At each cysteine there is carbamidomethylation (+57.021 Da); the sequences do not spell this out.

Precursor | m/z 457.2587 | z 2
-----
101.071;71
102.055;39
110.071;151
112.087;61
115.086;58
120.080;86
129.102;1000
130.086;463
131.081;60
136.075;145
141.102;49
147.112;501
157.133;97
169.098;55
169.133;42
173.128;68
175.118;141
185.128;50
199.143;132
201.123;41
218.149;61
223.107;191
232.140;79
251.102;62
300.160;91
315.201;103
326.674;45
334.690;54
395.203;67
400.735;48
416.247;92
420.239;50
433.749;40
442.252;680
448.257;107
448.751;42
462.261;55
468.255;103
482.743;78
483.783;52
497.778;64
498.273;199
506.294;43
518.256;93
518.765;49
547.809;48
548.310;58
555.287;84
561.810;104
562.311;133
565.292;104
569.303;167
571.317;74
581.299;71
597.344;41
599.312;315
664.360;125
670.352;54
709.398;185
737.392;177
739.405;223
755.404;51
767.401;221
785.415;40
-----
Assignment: KAGSPGTPAK (confidence 99%)
PTMs: none
Elemental formula: C39H68N12O13
Calculated mass: 912.5029 Da
Intensity explained: 41%
Bonds covered: 5 of 9
From protein: Protein myomaker (MYMK, A6NI61)
Residues: 201-210
Fragment assignments: 129.10 (y1-H2O), 130.09 (y1-NH3), 147.11 (y1), 201.12 (y2-NH3), 218.15 (y2), 300.16 (b7++), 315.20 (y3), 416.25 (y4), 571.32 (a7), 581.30 (b7-H2O), 599.31 (b7), 739.41 (a9), 767.40 (b9), 785.42 (y9)

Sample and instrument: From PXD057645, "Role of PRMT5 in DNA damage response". The sample under study is from Homo sapiens. Protein digestion was performed with trypsin. Spectra were recorded on Orbitrap Exploris 240 using HCD fragmentation.